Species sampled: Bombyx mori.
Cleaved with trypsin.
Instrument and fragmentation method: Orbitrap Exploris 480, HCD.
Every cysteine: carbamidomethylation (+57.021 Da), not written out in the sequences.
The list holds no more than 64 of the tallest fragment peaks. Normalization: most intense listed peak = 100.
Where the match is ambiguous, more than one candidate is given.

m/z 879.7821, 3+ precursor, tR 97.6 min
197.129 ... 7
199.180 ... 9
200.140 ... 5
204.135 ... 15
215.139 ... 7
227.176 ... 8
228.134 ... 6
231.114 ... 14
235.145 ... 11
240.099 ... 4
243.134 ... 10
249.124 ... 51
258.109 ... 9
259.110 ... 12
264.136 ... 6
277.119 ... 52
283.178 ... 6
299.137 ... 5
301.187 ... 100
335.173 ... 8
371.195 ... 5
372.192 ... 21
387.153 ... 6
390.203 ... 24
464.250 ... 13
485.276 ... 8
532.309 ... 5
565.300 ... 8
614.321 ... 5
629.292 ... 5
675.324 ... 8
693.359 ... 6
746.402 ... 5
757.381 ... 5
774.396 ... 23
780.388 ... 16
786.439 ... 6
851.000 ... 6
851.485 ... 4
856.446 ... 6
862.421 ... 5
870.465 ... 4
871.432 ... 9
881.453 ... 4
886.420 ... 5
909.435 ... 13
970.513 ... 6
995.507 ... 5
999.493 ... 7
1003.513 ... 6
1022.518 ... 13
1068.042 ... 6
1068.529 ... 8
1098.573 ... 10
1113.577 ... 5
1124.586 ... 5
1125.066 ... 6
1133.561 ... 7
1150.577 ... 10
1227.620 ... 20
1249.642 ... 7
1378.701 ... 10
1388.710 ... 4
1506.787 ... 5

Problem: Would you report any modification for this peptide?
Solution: No reportable modification.

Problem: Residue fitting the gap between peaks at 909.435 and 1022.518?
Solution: Observed 113.083, residue mass 113.084, matched to leucine or isoleucine (L/I).

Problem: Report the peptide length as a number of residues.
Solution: Peptide length = 22 residues.

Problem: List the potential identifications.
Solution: EFLLEQEELKEVQLESQTYPGK (prob. 99%)

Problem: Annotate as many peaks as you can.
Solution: 199.180 (internal LL-CO), 200.140 (internal VQ-CO), 204.135 (y2), 215.139 (internal LE-CO), 227.176 (internal LL), 228.134 (internal VQ), 240.099 (internal EQ-H2O), 243.134 (internal LE), 249.124 (a2), 258.109 (internal EQ), 259.110 (b2-H2O), 277.119 (b2), 283.178 (y3-H2O), 301.187 (y3), 371.195 (internal LEQ), 372.192 (b3-H2O), 387.153 (internal EQE), 390.203 (b3), 464.250 (y4), 485.276 (b4-H2O), 565.300 (y5), 614.321 (b5-H2O), 693.359 (y6), 780.388 (y7), 856.446 (b14-NH3^2), 871.432 (b7-H2O), 909.435 (y8), 1003.513 (y17^2), 1022.518 (y9), 1068.042 (y18^2), 1124.586 (y19^2), 1133.561 (y10-NH3), 1150.577 (y10), 1249.642 (y11), 1378.701 (y12), 1388.710 (b11), 1506.787 (y13)